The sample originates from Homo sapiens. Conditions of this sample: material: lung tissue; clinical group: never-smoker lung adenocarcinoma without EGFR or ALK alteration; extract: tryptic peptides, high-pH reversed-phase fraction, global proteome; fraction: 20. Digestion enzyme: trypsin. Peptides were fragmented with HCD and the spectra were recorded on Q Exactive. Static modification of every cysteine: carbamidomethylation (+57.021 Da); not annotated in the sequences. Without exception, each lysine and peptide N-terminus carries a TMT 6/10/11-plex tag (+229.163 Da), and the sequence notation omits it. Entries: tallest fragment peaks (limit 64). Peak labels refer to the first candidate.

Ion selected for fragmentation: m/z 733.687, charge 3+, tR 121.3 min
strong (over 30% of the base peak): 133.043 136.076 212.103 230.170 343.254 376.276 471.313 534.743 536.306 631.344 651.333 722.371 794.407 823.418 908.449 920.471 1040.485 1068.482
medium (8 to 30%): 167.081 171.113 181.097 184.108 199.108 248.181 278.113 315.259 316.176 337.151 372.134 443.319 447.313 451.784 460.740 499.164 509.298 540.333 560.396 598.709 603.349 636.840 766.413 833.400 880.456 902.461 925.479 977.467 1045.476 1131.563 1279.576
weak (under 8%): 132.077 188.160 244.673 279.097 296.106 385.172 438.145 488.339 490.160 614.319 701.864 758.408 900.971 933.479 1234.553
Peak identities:
y1+	376.276
y2+	536.306
y3+	651.333
y4+	722.371
y5+	823.418
y6+	920.471
y6++	460.740
y8+	1131.563
b1+	343.254
b2+	471.313
b3+	631.344
b4+	794.407
b5+	908.449
b6+	1068.482
b8+	1279.576
y6-H2O+	902.461
b3-NH3+	614.319
a1+	315.259
a2+	443.319
a3+	603.349
a4+	766.413
a5+	880.456
a6+	1040.485
int PT-CO	171.113
int PT-H2O	181.097
int PN-CO	184.108
int PT	199.108
int PN	212.103
int YN	278.113
int NCP	372.134
int PTAD	385.172
int CYN	438.145
imm C(cam)	133.043
imm Y	136.076
tag ion	230.170
Best candidate: LQCYNCPNPTADCK (0.99)
Modified residues: only the fixed ones; Calculated mass: 2198.0324 Da; Bonds covered: 12 of 13; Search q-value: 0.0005; Protein's organism: Homo sapiens